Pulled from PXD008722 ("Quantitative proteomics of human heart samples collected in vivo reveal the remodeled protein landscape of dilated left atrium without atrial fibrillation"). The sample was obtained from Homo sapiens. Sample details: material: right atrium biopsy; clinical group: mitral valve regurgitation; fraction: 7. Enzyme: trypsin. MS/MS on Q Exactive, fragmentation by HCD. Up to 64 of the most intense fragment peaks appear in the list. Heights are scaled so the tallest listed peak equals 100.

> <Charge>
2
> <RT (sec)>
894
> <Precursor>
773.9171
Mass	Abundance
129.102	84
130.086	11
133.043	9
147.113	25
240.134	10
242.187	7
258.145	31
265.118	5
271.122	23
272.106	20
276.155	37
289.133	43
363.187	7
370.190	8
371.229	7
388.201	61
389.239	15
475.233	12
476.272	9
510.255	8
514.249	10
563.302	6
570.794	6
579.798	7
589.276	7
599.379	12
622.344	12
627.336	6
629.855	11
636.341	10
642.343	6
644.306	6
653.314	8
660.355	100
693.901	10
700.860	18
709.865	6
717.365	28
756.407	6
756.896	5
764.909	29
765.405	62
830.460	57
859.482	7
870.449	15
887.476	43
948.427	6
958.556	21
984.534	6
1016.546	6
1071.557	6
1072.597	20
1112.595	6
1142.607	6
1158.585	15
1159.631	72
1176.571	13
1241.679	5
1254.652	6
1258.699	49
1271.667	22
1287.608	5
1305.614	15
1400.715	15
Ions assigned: 147.113 -> y1, 276.155 -> y2, 389.239 -> y3, 476.272 -> y4, 563.302 -> y5, 660.355 -> y6, 830.460 -> y8, 958.556 -> y9, 1072.597 -> y10, 1159.631 -> y11, 1258.699 -> y12, 629.855 -> y12++, 693.901 -> y13++, 289.133 -> b2, 388.201 -> b3, 475.233 -> b4, 589.276 -> b5, 717.365 -> b6, 887.476 -> b8, 984.534 -> b9, 1071.557 -> b10, 1158.585 -> b11, 579.798 -> b11++, 1271.667 -> b12, 636.341 -> b12++, 1400.715 -> b13, 700.860 -> b13++, 129.102 -> y1-H2O, 130.086 -> y1-NH3, 258.145 -> y2-H2O, 371.229 -> y3-H2O, 642.343 -> y6-H2O, 756.407 -> y7-NH3, 1142.607 -> y11-NH3, 1241.679 -> y12-NH3, 271.122 -> b2-H2O, 272.106 -> b2-NH3, 370.190 -> b3-H2O, 870.449 -> b8-NH3, 570.794 -> b11-H2O++, 1254.652 -> b12-NH3, 627.336 -> b12-H2O++, 133.043 -> a1, 859.482 -> a8, 764.909 -> p-H2O++, 765.405 -> p-NH3++, 514.249 -> internal-PSSIE
Matches:
* C(+57.02)KVSNKGLPSSIEK: 0.99
Modified residues: carbamidomethylation on C1
Precursor error: +0.8 ppm
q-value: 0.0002
Species: Homo sapiens
Measured neutral mass: 1545.820 Da